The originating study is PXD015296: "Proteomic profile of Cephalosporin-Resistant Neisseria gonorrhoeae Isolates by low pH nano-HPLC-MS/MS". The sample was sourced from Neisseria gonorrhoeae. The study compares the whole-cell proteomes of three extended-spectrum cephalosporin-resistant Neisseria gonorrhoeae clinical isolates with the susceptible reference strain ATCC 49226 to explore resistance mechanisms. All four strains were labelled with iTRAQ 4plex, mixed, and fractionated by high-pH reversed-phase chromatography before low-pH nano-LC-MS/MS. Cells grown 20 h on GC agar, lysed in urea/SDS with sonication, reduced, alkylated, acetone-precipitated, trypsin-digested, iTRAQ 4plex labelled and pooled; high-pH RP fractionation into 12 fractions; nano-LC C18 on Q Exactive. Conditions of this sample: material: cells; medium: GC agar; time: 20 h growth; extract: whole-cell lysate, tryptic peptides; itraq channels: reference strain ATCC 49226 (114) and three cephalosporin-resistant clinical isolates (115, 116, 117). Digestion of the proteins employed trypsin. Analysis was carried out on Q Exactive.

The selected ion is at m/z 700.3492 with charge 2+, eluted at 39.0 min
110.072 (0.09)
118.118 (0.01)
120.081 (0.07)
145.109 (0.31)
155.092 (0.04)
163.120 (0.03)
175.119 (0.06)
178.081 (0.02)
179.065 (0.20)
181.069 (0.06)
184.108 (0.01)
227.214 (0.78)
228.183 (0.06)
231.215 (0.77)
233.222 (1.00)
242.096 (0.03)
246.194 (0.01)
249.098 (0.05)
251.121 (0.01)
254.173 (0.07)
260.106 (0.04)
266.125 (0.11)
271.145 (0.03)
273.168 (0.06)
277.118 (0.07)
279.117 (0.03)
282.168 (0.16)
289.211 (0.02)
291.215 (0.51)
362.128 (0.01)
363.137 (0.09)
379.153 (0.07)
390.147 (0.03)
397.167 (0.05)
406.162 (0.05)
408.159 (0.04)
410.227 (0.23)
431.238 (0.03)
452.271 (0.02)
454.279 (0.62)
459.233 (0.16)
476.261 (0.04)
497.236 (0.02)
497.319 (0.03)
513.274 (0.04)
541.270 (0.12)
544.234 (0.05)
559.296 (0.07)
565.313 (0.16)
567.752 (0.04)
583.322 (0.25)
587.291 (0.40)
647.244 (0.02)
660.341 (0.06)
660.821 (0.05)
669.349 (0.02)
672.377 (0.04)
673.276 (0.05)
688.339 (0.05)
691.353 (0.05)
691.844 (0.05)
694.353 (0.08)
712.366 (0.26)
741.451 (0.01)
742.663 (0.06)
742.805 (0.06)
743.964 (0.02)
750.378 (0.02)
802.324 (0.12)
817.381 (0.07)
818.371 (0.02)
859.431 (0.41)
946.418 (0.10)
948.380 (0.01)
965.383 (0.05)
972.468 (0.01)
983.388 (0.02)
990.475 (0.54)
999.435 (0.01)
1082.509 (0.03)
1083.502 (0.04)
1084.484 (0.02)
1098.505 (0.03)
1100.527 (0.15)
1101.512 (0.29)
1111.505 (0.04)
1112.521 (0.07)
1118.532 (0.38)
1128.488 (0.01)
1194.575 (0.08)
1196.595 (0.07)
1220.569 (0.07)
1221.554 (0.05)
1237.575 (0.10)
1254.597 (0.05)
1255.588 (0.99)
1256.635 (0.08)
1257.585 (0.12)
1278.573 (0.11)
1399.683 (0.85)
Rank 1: (+144.10)-HQMFEEYK(+144.10) (prob. 99%)
Modifications: an iTRAQ 4-plex tag on the N-terminus and an iTRAQ 4-plex tag on K8
Precursor mass error: -0.5 ppm
Bonds covered: 7 of 7
What each peak is:
mz,ion
110.072,imm(H)
120.081,imm(F)
145.109,tag ion
254.173,a1
282.168,b1
291.215,y1
390.147,internal MFE-H2O
406.162,internal FEE
408.159,internal MFE
410.227,b2
454.279,y2
513.274,a3
541.270,b3
565.313,y3-H2O
583.322,y3
660.341,a4
688.339,b4
691.844,parent-NH3^2
694.353,y4-H2O
712.366,y4
817.381,b5
859.431,y5
946.418,b6
972.468,y6-H2O
990.475,y6
1100.527,y7-H2O
1101.512,y7-NH3
1118.532,y7